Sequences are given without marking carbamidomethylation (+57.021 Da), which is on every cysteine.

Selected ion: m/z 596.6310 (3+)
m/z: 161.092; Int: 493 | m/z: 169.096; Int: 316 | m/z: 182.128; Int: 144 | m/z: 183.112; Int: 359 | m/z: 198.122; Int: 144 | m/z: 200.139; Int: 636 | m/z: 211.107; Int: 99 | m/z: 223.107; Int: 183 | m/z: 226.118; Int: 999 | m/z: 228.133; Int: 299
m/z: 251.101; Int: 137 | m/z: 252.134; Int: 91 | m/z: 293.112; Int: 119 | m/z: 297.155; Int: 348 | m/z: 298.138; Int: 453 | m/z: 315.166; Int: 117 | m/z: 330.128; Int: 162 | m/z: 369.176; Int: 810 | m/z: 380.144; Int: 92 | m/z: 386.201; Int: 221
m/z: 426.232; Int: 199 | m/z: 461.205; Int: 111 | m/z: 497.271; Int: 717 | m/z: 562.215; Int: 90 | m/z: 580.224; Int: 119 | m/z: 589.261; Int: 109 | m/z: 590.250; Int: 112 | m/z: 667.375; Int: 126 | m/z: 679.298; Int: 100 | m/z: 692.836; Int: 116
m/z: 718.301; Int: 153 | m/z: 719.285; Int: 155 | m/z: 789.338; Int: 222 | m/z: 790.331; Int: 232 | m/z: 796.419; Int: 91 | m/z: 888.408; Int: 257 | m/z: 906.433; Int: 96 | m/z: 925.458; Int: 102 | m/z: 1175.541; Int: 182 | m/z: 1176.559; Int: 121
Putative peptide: QVSYEEAVKPAEAPQAA [90%]
Molecular formula: C78H122N20O28
Calculated monoisotopic mass: 1786.8737 Da
Bonds covered: 4 of 16
Source protein: Trigger factor (tig, Q9I2U2)
Residues: 420-436
Taxon: Pseudomonas aeruginosa
Measured neutral mass: 1786.871 Da
Residues whose order the peaks leave open: Q1-V2, Y4-A13, P14-Q15
Interpreted peaks:
m/z 161.092: y2
m/z 169.096: internal PA
m/z 198.122: internal PQ-CO
m/z 200.139: a2
m/z 211.107: b2-NH3
m/z 223.107: internal SY-CO
m/z 226.118: internal PQ
m/z 228.133: b2
m/z 251.101: internal SY
m/z 293.112: internal YE
m/z 297.155: b3-H2O
m/z 298.138: b3-NH3
m/z 315.166: b3
m/z 330.128: internal EEA
m/z 369.176: y4-NH3
m/z 380.144: internal SYE
m/z 386.201: y4
m/z 426.232: internal KPAE
m/z 461.205: b4-NH3
m/z 589.261: b5-H2O
m/z 692.836: b13-H2O²⁺
m/z 718.301: b6-H2O
m/z 719.285: b6-NH3
m/z 789.338: b7-H2O
m/z 888.408: b8-H2O

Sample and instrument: Organism(s): Pseudomonas aeruginosa PAO1. Experimental condition: material: cells; medium: M9 minimal medium; time: 16 h (mid-log phase). Protein digestion was performed with trypsin. The experiment used Q Exactive as its mass spectrometer.